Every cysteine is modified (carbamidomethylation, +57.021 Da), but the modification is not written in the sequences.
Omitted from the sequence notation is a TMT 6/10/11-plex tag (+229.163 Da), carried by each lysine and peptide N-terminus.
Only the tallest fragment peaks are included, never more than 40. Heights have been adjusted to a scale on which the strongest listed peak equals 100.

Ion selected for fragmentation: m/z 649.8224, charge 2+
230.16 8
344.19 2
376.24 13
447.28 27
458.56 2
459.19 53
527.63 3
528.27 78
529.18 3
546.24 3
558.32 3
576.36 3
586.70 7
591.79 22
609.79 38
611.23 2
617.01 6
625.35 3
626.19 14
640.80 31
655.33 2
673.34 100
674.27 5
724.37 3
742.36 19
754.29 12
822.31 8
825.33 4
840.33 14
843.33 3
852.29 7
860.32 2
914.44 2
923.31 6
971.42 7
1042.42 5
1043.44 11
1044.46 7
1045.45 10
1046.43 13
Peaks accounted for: {"y(1) +K": 376.24, "y(2) +A": 447.28, "y(3) +E": 576.36, "y(4) +P": 673.34, "y(5) +S[Phospho]": 840.33, "b(2) +GG": 344.19, "b(3) +D": 459.19, "b(4) +S[Phospho]": 626.19, "b(6) +PE": 852.29, "b(7) +A": 923.31, "y(3)-H2O": 558.32, "y(4)-H2O": 655.33, "y(5)-H3PO4": 742.36, "y(5)-H2O": 822.31, "y(7)-H3PO4": 914.44, "b(4)-H3PO4": 528.27, "b(5)-H3PO4": 625.35, "b(6)-H3PO4": 754.29, "b(7)-H3PO4": 825.33, "parent-H2O^2": 640.80, "b(4)-H3PO4+i": 529.18, "y(4)+i": 674.27}
Best match: GGDS[Phospho]PEAK
Confidence: 0.99
Modified residues: phosphorylation on S4
Formula: C46[13C]8H90N11[15N]2O21P
Calculated mass: 1297.6321 Da
Intensity explained: 73%
Protein match: Epidermal growth factor receptor kinase substrate 8-like protein 2 (EPS8L2, Q9H6S3)
Protein positions: 214-221
Organism: Homo sapiens

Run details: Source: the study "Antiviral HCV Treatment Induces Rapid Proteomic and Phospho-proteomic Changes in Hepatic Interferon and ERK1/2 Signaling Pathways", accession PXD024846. The sample originates from Homo sapiens. The sample: material: liver biopsy; clinical group: chronic hepatitis C virus infection; treatment: before and after direct-acting antiviral therapy mixed in TMT plex. Spectra were acquired on Orbitrap Fusion. MS2 resolution: low (0.5 m/z tolerance).